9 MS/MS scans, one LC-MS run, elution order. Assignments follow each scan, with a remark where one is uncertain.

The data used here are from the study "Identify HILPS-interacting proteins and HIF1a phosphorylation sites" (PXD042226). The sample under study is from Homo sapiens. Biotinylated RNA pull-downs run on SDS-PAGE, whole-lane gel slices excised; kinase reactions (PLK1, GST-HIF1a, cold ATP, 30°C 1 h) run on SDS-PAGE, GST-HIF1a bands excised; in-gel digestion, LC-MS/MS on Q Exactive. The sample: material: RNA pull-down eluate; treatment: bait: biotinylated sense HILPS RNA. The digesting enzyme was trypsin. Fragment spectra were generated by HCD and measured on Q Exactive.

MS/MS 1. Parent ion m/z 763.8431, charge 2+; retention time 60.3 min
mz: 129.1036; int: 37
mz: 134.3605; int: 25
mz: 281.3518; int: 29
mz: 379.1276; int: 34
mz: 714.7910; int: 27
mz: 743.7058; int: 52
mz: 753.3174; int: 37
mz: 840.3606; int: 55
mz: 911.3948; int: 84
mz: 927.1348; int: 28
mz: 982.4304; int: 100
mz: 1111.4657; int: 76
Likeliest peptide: LSSQEAASSFGDD[Carbamidomethyl]R
Confidence: 0.20
Runners-up: LSSQEAASSFGD[Carbamidomethyl]DR - 0.20
The doubt is over which residue is modified.
Marked peaks for the leading candidate: y6 753.3174 | y7 840.3606 | y8 911.3948 | y9 982.4304 | y10 1111.4657

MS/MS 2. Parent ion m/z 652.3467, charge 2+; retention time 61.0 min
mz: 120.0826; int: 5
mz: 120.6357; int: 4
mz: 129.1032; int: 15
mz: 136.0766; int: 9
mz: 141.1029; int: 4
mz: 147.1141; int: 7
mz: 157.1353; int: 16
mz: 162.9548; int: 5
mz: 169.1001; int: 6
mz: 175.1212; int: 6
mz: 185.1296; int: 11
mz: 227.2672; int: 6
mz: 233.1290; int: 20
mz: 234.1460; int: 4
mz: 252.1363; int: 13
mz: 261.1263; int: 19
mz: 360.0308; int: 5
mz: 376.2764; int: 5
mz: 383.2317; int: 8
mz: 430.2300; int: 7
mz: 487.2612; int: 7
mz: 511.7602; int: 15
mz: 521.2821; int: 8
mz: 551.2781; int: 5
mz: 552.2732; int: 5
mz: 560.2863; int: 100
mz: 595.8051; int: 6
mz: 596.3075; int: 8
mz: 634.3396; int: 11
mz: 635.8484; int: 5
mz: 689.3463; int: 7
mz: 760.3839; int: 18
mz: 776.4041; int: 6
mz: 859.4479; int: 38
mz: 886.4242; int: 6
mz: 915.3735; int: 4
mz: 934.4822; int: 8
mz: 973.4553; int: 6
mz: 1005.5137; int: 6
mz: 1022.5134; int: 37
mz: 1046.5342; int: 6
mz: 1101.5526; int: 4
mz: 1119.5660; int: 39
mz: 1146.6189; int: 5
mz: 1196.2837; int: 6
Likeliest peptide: IAPYVAH[Carbamidomethyl]NFSK
Confidence: 0.60
Marked peaks: imm(F) 120.0826 | y1-H2O 129.1032 | imm(Y) 136.0766 | int AP-CO 141.1029 | y1 147.1141 | a2 157.1353 | int AP 169.1001 | b2 185.1296 | int PY-CO 233.1290 | y2 234.1460 | int PY 261.1263 | y7^2 430.2300 | y8^2 511.7602 | y9-H2O^2 551.2781 | y9^2 560.2863 | y10^2 595.8051 | y10^2 13C 596.3075 | y5 689.3463 | y6 760.3839 | y7 859.4479 | y8 1022.5134 | y9-H2O 1101.5526 | y9 1119.5660

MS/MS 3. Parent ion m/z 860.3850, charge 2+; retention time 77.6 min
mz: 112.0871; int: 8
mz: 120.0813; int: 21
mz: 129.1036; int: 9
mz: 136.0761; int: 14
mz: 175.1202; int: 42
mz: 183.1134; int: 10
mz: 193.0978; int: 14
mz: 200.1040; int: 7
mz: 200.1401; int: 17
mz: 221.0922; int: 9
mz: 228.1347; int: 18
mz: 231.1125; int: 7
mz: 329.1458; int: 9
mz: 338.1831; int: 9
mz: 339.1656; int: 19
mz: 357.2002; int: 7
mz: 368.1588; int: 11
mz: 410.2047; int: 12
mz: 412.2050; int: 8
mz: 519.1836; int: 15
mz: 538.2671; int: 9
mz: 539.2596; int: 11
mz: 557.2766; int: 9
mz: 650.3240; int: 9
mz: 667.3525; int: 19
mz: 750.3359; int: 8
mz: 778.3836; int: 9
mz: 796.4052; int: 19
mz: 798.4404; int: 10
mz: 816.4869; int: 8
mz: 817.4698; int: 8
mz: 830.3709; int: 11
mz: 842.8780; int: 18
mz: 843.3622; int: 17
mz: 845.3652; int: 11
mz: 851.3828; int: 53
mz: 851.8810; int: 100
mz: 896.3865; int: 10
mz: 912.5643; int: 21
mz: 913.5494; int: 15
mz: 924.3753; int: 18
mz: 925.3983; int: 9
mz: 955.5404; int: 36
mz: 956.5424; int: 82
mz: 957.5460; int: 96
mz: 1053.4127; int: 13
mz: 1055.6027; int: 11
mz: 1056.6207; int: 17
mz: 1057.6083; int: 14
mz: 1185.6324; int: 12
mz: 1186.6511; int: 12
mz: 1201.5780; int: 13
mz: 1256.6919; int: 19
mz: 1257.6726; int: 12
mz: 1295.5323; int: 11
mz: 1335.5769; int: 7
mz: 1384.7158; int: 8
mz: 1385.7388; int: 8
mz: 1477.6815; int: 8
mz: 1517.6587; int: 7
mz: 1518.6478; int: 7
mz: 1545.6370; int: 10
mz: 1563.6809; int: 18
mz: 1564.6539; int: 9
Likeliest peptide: GYFEYIEENKYSR plus a sodium ion in place of a proton (+21.982 Da), site not determined
Confidence: 0.90
From protein: Heterogeneous nuclear ribonucleoprotein U (HNRNPU, Q00839)
Marked peaks: imm(R-NH3) 112.0871 | imm(F) 120.0813 | imm(Y) 136.0761 | y1 175.1202 | a2 193.0978 | b2 221.0922 | b3 368.1588 | b4 519.1836 | y5-NH3 650.3240 | y5 667.3525 | y11^2 750.3359 | y6-H2O 778.3836 | y6 796.4052 | parent-H2O^2 851.3828 | parent-NH3^2 851.8810 | b7 924.3753 | b8 1053.4127 | y9 1201.5780 | b10 1295.5323 | y10-NH3 1335.5769 | a12 1517.6587 | b12 1545.6370

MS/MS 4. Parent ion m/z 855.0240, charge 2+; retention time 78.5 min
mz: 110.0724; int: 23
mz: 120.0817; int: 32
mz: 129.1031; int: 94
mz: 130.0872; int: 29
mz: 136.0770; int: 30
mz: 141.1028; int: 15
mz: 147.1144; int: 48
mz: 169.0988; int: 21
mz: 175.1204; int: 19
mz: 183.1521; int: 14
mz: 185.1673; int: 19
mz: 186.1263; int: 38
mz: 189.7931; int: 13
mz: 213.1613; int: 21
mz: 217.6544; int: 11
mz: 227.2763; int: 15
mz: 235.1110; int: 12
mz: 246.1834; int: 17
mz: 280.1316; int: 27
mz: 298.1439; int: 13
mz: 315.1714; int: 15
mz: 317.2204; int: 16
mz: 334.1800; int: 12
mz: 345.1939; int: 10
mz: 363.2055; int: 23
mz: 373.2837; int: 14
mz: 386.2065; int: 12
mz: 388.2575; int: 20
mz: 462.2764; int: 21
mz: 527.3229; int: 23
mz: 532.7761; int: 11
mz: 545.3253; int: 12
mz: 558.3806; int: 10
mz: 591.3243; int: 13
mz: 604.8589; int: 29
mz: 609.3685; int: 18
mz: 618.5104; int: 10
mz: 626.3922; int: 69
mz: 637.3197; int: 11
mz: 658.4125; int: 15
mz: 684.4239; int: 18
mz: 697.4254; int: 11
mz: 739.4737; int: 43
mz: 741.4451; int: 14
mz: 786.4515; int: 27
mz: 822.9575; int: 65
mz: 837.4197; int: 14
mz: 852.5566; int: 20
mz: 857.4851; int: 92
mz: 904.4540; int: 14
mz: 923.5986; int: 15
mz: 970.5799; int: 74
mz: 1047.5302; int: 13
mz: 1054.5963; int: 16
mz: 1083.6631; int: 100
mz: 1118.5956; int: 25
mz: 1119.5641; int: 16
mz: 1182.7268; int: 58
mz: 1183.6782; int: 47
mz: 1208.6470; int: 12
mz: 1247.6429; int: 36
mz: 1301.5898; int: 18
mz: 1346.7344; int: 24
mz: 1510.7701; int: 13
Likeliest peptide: VIEK[Carbamidomethyl]VLIANNGIAAVK
Confidence: 0.65
Runners-up: VIE[Carbamidomethyl]KVLIANNGIAAVK - 0.10
The doubt is over which residue is modified.
Marked peaks for the leading candidate: y1-H2O 129.1031 | y1-NH3 130.0872 | y1 147.1144 | a2 185.1673 | b2 213.1613 | y2 246.1834 | y3 317.2204 | y4 388.2575 | b4 527.3229 | b11^2 604.8589 | b5-NH3 609.3685 | b5 626.3922 | y13^2 684.4239 | b6 739.4737 | y8 786.4515 | b7 852.5566 | y9 857.4851 | b8 923.5986 | y10 970.5799 | y11 1083.6631 | y12 1182.7268

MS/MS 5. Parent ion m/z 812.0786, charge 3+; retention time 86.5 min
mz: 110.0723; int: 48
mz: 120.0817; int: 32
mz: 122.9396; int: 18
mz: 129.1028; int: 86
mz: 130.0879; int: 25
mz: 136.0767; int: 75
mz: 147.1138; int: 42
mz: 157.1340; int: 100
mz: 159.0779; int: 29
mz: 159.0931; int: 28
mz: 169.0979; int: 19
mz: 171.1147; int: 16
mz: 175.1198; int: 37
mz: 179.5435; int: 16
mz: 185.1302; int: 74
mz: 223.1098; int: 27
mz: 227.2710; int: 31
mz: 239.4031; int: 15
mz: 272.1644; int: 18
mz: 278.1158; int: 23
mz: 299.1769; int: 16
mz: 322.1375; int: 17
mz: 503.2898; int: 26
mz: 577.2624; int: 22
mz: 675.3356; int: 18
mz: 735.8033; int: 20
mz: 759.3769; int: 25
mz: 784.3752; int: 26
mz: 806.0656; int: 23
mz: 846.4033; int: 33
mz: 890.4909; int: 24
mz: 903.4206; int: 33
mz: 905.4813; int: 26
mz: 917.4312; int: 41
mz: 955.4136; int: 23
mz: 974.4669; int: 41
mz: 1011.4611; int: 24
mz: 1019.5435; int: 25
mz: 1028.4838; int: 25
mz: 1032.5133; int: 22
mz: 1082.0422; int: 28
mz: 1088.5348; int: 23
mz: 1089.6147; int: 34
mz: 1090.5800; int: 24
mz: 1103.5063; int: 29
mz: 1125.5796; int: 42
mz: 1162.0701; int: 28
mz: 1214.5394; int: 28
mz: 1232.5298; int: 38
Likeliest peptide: LASYLDKVQALEEANND[Carbamidomethyl]LENK
Confidence: 0.55
Runners-up: LASYLDKVQALEE[Carbamidomethyl]ANNDLENK - 0.10; LASYLDKVQALEEANNDLE[Carbamidomethyl]NK - 0.10
The doubt is over which residue is modified.
Marked peaks for the leading candidate: y1-H2O 129.1028 | y1-NH3 130.0879 | imm(Y) 136.0767 | y1 147.1138 | a2 157.1340 | int AS 159.0779 | b2 185.1302 | b3 272.1644 | int VQA 299.1769 | y4 503.2898 | y5 675.3356 | parent-H2O^3 806.0656 | b8 890.4909 | y7 903.4206 | y8 974.4669 | y18^2 1082.0422 | b10 1089.6147 | y9 1103.5063 | y19^2 1125.5796 | y10-H2O 1214.5394 | y10 1232.5298

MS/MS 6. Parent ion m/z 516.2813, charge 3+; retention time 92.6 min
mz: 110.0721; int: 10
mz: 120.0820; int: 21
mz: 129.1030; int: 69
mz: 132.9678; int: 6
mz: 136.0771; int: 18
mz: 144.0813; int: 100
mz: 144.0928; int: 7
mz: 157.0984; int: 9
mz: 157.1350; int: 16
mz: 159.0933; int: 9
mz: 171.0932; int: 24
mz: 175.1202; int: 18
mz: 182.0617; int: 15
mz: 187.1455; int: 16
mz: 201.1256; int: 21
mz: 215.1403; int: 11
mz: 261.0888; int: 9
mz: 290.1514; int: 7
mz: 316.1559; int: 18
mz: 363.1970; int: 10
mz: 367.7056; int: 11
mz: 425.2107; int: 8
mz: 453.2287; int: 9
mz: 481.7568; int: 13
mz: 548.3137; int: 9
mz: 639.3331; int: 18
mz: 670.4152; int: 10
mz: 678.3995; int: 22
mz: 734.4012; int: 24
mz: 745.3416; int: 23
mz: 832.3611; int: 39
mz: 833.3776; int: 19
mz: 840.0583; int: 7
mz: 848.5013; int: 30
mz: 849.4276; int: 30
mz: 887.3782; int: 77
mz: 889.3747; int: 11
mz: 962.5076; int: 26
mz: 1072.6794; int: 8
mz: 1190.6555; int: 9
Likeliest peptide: GVISDILDWK[Carbamidomethyl]TSR
Confidence: 0.90
Molecular formula: C68H111N19O22; Calculated mass: 1545.8151 Da; Cleavages seen: 8 of 12; From protein: Acetyl-CoA carboxylase 1 (ACACA, Q13085); Residues whose order the peaks leave open: G1-V2, S4-I6, T11-S12
Marked peaks: a2 129.1030 | b2 157.0984 | imm(W) 159.0933 | y1 175.1202 | y3 363.1970 | y5^2 367.7056 | y6^2 425.2107 | y7^2 481.7568 | y4 548.3137 | y10^2 639.3331 | y5 734.4012 | y6 849.4276 | y7 962.5076

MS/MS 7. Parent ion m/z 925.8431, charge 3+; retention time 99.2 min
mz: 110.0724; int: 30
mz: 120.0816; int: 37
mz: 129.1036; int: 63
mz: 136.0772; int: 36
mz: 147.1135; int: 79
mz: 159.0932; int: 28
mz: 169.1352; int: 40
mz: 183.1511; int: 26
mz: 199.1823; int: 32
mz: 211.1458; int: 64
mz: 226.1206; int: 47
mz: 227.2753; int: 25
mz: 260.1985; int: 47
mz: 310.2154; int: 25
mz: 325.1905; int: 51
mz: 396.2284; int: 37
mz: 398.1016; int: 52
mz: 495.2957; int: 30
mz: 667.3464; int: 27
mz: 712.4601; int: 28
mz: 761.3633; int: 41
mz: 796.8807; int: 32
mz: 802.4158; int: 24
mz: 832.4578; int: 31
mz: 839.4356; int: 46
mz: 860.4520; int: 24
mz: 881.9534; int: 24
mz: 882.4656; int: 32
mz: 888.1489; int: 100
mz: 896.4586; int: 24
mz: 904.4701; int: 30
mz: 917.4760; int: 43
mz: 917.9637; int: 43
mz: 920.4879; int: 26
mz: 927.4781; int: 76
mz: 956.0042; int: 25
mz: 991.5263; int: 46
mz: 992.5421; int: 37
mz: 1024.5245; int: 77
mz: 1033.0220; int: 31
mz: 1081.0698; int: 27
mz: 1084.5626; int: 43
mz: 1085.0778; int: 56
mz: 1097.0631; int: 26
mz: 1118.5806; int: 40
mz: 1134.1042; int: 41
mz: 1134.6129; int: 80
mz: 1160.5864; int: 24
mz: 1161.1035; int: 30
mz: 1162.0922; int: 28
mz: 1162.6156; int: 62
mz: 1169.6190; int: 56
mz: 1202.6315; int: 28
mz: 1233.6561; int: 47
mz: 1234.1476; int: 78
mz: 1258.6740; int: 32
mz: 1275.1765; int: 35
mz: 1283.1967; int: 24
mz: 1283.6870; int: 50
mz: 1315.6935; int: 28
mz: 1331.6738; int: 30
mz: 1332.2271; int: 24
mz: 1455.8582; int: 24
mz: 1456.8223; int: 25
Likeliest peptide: IPVQAVWAGWGHASENPKLPELLLK, carrying a sodium ion in place of a proton (+21.982 Da) at an undetermined site
Confidence: 0.40
Marked peaks: imm(H) 110.0724 | y1-H2O 129.1036 | y1 147.1135 | imm(W) 159.0932 | a2 183.1511 | b2 211.1458 | y2 260.1985 | b3 310.2154 | int PVQ 325.1905 | int PVQA 396.2284 | int PVQAV 495.2957 | y6 712.4601 | y24^3 888.1489 | y17^2 956.0042 | y18^2 991.5263 | b20^2 1081.0698 | y19^2 1084.5626 | y20^2 1134.1042 | y20^2 13C 1134.6129 | y21-NH3^2 1161.1035 | y21^2 1169.6190 | y22^2 1233.6561 | y22^2 13C 1234.1476 | b23^2 1258.6740 | y23^2 1283.1967 | y13-NH3 1456.8223

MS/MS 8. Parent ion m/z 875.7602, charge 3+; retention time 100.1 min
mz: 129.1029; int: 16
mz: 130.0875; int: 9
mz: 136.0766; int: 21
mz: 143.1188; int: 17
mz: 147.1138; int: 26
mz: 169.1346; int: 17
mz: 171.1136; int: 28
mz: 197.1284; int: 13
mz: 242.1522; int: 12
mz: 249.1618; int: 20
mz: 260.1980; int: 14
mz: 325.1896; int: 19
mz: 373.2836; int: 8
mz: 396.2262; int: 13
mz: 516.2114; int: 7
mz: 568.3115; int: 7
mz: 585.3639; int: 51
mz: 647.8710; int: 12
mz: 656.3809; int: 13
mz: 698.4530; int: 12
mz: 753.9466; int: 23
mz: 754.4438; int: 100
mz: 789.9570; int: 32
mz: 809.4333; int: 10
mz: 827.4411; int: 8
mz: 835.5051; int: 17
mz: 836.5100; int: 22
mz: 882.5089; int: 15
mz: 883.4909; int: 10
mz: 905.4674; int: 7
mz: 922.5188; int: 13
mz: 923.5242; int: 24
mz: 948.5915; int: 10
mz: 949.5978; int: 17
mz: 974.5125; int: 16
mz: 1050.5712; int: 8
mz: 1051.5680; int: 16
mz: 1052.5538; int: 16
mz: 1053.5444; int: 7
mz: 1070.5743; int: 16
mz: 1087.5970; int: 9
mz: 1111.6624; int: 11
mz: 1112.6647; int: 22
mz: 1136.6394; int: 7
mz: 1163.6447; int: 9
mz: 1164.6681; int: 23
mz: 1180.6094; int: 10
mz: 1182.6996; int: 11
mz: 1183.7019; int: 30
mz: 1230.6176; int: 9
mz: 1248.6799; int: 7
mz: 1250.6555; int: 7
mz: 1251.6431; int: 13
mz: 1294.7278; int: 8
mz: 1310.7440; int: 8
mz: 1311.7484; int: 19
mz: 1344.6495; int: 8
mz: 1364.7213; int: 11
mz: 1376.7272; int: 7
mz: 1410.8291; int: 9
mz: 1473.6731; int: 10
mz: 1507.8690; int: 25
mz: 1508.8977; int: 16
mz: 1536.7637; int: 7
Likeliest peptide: EENKSDMNTVLNYIFSH[Carbamidomethyl]AQVTK
Confidence: 0.35
Marked peaks: y1-H2O 129.1029 | y1-NH3 130.0875 | imm(Y) 136.0766 | y1 147.1138 | b9-H2O^2 516.2114 | y7-H2O 809.4333 | y7 827.4411 | y8 974.5125 | y9-NH3 1070.5743 | y9 1087.5970 | y10 1250.6555

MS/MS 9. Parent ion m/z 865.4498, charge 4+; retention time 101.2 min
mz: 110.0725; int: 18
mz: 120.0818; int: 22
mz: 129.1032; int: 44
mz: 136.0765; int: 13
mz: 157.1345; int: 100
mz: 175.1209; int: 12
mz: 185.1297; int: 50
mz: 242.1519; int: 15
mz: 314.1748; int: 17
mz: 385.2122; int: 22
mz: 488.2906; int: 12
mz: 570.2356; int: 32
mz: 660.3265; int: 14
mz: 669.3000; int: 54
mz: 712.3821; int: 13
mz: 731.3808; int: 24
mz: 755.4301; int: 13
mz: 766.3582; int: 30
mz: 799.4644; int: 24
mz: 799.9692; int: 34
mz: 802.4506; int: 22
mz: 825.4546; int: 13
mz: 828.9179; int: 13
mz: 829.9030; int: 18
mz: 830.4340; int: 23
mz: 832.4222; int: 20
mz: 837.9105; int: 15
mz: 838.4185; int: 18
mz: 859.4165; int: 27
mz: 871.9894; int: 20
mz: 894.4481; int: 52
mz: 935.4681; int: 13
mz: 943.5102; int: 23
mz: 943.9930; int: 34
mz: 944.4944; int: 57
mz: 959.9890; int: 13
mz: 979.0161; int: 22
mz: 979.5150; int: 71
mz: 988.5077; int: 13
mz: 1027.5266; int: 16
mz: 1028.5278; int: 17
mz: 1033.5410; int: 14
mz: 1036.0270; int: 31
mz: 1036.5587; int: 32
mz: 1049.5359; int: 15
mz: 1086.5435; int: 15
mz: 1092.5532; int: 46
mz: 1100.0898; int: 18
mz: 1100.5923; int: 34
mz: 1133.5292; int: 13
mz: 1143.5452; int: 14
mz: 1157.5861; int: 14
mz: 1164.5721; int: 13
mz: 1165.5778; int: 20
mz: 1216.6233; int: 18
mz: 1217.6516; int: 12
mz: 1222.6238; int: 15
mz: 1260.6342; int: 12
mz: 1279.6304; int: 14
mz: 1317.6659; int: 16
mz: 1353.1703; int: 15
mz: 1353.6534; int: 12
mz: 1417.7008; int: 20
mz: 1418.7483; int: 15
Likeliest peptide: AIEALKEFNEDGALAVLQ[Deamidated]QFKDSDLSHVQNK
Confidence: 0.40
Runners-up: AIEALKEFNEDGALAVLQQ[Deamidated]FKDSDLSHVQNK - 0.40
The doubt is over which residue is modified.
Marked peaks for the leading candidate: imm(H) 110.0725 | imm(F) 120.0818 | y1-H2O 129.1032 | a2 157.1345 | b2 185.1297 | int GAL 242.1519 | b3 314.1748 | b4 385.2122 | y4 488.2906 | y6 712.3821 | b7 755.4301 | y7 825.4546 | y14-H2O^2 828.9179 | y14^2 837.9105 | y14^2 13C 838.4185 | y15^2 894.4481 | y16-NH3^2 935.4681 | y16^2 943.9930 | y16^2 13C 944.4944 | y17^2 979.5150 | y9 1027.5266 | y9 13C 1028.5278 | y18^2 1036.0270 | b20-NH3^2 1086.5435 | y20^2 1100.0898 | y20^2 13C 1100.5923 | y21^2 1157.5861 | b22^2 1216.6233 | b11 1260.6342 | b24^2 1317.6659 | y12 1417.7008